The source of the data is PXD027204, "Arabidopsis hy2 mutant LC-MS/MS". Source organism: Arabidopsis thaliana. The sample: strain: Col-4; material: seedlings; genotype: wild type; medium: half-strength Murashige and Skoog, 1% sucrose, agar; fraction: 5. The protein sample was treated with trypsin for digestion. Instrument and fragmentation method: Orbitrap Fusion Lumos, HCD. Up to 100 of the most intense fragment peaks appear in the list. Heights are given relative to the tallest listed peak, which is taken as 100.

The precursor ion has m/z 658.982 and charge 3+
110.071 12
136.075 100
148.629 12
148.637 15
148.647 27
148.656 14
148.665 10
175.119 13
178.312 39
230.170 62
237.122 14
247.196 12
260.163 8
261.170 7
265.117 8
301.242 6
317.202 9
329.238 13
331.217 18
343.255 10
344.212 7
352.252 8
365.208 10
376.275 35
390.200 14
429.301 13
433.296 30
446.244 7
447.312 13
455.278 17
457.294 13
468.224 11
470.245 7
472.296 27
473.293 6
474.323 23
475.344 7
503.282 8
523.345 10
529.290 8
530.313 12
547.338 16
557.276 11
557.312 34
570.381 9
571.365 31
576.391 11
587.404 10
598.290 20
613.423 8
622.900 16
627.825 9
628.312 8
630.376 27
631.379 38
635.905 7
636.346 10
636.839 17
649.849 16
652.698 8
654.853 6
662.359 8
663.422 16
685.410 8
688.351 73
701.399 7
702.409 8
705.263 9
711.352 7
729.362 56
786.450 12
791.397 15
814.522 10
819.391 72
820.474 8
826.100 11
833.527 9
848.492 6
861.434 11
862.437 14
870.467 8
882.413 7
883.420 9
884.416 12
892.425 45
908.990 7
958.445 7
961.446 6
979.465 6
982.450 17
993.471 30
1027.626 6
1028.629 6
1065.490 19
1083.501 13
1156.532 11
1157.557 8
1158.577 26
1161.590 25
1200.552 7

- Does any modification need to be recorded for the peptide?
  Yes, the peptide carries a TMT 6/10/11-plex tag on the N-terminus.

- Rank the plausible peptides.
  #1 [TMT6plex]-TPEMMYTYATSAHSR (99%)

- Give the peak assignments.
  imm. H 110.07, imm. Y 136.08, y1 175.12, tag ion 230.17, b1 331.22, y4 470.25, y5 557.28, b3 557.31, b4 688.35, y7-18 711.35, y7 729.36, a5 791.40, b5 819.39, y8 892.43, b6 982.45, y9 993.47, b7-18 1065.49, b7 1083.50, y10 1156.53

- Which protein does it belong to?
  phosphoribosylaminoimidazole carboxylase (At2g37690, O80937), residues 517 to 531 (not unique: other genes encoding it, 9).